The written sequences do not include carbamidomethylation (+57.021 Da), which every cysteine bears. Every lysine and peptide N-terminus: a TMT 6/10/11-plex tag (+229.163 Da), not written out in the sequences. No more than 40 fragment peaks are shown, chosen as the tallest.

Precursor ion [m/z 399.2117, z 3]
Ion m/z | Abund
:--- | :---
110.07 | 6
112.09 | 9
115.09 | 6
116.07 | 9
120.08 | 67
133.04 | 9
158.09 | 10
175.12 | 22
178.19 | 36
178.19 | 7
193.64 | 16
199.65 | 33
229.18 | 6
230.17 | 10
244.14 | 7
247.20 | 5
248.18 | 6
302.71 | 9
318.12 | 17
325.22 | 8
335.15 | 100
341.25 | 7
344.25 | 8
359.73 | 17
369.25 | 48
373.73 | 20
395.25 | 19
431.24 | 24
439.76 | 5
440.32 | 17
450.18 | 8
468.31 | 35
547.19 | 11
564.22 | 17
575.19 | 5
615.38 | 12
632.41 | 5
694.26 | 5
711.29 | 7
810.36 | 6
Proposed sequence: RVFNDCR - firm, 99%
Calculated mass: 1194.6131 Da | Mass error: +0.2 ppm | Cleavages seen: 6 of 6
Peak labels: y2 at 335.15 | Imm-F at 120.08 | b2-NH3 at 468.31 | b5^2+ at 431.24 | y1 at 175.12 | b4^2+ at 373.73 | y2-NH3 at 318.12 | y4 at 564.22 | b1^2+ at 193.64 | b3-NH3 at 615.38 | y4-NH3 at 547.19 | intact tag at 230.17 | y1-NH3 at 158.09 | Imm-C(cam) at 133.04 | Imm-R-NH3 at 112.09 | y3 at 450.18 | y5 at 711.29 | y6 at 810.36 | y5-NH3 at 694.26 | b3 at 632.41

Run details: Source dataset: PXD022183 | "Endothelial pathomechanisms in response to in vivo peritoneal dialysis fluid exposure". The sample is from Homo sapiens. Cleaved with trypsin. Measured on Q Exactive (HCD).